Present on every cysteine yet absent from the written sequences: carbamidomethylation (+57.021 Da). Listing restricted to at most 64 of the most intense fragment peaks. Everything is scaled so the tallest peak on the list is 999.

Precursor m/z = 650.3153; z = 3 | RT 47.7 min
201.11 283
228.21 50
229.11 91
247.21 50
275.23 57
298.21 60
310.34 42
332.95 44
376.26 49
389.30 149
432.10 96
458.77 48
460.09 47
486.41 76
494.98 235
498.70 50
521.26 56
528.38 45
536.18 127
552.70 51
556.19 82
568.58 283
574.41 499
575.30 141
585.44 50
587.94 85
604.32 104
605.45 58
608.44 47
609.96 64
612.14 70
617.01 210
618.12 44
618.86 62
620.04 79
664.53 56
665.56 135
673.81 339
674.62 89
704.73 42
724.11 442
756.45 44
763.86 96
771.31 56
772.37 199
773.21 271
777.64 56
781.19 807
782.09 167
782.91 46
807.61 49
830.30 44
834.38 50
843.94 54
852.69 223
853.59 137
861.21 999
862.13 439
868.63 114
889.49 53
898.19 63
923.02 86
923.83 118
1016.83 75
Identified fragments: [(310.34, "y4^2"), (494.98, "y8^2"), (617.01, "y10^2 +ED"), (673.81, "y11^2 +L"), (724.11, "y12^2 +T"), (781.19, "y13^2 +N"), (861.21, "y14^2 +C"), (574.41, "y14^3"), (229.11, "b2 +DL"), (389.30, "b3 +C"), (604.32, "b5 +NT"), (201.11, "a2")]
Putative IDs: {"DLCNTLEDQLGACKRR": 0.99}
Elemental formula: C77H133N27O28S2
Precursor error: -0.7 ppm
Intensity explained: 47%
Cleavages seen: 7 of 15
Observed mass: 1947.924 Da

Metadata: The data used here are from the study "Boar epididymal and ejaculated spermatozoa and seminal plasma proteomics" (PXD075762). The specimen is from Sus scrofa domesticus. Recorded for this sample: strain: Pietrain; material: epididymal spermatozoa; health: mature fertile; fraction: gel band 18; extract: SDS extraction, SDS-PAGE in-gel tryptic digest. Proteolysis: trypsin. Mass spectrometer LTQ Orbitrap Velos, fragmentation CID. Expect fragment mass errors of up to 0.5 m/z.